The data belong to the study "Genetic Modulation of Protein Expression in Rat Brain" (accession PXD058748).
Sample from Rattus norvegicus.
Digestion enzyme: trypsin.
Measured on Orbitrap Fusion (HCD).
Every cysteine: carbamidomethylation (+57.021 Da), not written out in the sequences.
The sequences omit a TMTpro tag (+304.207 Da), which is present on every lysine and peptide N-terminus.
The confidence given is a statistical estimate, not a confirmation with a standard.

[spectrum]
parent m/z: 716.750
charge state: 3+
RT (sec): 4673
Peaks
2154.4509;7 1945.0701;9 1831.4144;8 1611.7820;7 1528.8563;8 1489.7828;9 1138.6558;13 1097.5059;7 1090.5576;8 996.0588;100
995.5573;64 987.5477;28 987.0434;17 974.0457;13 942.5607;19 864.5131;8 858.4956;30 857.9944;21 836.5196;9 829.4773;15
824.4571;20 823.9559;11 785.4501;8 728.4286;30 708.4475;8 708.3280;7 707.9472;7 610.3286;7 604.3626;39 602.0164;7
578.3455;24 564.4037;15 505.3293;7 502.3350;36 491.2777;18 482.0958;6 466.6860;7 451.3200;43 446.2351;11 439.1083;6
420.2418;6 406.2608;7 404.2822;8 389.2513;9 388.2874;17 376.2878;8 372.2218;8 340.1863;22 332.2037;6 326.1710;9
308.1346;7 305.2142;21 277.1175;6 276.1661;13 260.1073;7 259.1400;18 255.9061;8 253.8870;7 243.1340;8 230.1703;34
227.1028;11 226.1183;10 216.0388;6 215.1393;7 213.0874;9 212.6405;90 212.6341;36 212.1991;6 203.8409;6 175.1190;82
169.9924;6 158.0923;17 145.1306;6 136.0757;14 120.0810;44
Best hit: EGLLFEGRITPELLTR
Confidence: 99%
Close rivals: none
Elemental formula: C91[13C]7H163N23[15N]2O28; Share of listed intensity explained: 41%; Backbone bonds with an ion: 12 of 15; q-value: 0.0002; Measured neutral mass: 2147.228 Da
Ions assigned: y1 = 175.1190, y2 = 276.1661, y3 = 389.2513, y4 = 502.3350, y6 = 728.4286, y7 = 829.4773, y8 = 942.5607, y10^2+ = 578.3455, y15^2+ = 857.9944, b2 = 491.2777, b3 = 604.3626, b5 = 864.5131, b12^2+ = 823.9559, y1-NH3 = 158.0923, y2-NH3 = 259.1400, y3-NH3 = 372.2218, y10-NH3 = 1138.6558, a1 = 406.2608, a5 = 836.5196, int(PEL) = 340.1863, imm(F) = 120.0810, intact tag = 305.2142, b12^2+ 13C = 824.4571, y15^2+ 13C = 858.4956